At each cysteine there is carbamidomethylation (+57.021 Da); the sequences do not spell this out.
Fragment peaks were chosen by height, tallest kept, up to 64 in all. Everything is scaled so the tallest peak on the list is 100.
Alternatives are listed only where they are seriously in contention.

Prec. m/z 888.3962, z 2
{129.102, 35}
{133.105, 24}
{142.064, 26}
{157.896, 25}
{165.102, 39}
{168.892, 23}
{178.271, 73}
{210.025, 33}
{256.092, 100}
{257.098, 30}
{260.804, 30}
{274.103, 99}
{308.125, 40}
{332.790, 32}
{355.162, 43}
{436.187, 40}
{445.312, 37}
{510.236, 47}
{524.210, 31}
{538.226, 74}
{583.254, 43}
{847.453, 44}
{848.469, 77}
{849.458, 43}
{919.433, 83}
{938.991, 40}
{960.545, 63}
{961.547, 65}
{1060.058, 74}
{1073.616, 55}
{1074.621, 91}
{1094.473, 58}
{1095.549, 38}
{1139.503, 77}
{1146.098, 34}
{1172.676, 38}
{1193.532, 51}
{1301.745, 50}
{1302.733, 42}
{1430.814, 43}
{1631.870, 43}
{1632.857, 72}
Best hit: N[+0.9840]GDLHVDNIDVFCEK
ID confidence: likely
Runners-up: -
Neutral mass: 1774.778 Da
Peak labels: 129.102: y1-H2O, 436.187: y3, 538.226: b5, 583.254: y4, 1094.473: b10, 1139.503: y9, 1193.532: b11

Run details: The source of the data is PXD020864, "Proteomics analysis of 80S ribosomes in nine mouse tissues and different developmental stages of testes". Source species: Mus musculus. Experimental condition: material: liver; time: adult; extract: 80S ribosome (monosome) proteins. Proteins were digested with trypsin. Instrument: Orbitrap Fusion Lumos; fragmentation: HCD.